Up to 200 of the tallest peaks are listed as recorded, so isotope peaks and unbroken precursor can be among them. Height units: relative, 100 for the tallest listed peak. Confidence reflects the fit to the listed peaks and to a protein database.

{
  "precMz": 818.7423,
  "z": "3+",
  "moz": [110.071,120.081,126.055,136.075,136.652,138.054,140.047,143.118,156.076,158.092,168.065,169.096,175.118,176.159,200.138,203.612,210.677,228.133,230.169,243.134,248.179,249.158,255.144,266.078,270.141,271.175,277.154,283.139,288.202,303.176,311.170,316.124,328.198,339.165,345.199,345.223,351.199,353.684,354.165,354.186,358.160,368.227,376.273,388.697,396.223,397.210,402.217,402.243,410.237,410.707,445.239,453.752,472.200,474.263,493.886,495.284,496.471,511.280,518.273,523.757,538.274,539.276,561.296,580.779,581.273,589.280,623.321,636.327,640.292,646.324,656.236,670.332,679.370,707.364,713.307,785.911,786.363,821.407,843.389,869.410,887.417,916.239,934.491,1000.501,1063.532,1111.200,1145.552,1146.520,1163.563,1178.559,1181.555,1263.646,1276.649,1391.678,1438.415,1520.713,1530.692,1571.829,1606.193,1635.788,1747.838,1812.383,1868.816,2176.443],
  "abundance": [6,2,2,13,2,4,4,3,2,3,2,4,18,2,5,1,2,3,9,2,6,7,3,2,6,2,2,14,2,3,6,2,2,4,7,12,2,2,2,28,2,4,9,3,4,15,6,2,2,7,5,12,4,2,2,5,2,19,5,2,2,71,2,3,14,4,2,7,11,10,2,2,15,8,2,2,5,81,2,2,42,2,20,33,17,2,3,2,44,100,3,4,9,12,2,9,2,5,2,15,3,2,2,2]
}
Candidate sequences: {"[TMT6plex]-DGHPANIEDIYLTN[Ammonia-loss]GASEGIR": 0.70}
Measured neutral mass: 2453.205 Da
Assignments:
175.12: y1+
288.20: y2+
345.22: y3+
474.26: y4+
561.30: y5+
786.36: y8+
887.42: y9+
1000.50: y10+
1163.56: y11+
1276.65: y12+
1391.68: y13+
1520.71: y14+
1747.84: y16+
345.20: b1+
402.22: b2+
539.28: b3+
270.14: b3++
636.33: b4+
707.36: b5+
354.19: b5++
821.41: b6+
934.49: b7+
1063.53: b8+
1178.56: b9+
646.32: b10++
158.09: y1-NH3+
271.18: y2-NH3+
328.20: y3-NH3+
869.41: y9-H2O+
1145.55: y11-H2O+
523.76: b8-NH3++
580.78: b9-H2O++
581.27: b9-NH3++
511.28: a3+
679.37: a5+
169.10: int(PA)
200.14: int(NI-CO)
228.13: int(NI)
243.13: int(IE)
249.16: int(IY-CO)
277.15: int(IY)
283.14: int(PAN)
358.16: int(IED)
396.22: int(PANI)
472.20: int(NIED)
640.29: int(PANIED)
110.07: Imm-H
136.08: Imm-Y
230.17: whole tag

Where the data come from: Origin (species): Nematostella vectensis. Experimental condition: material: decellularized mesoglea (extracellular matrix). The peptides result from digestion with trypsin. Acquired on Q Exactive.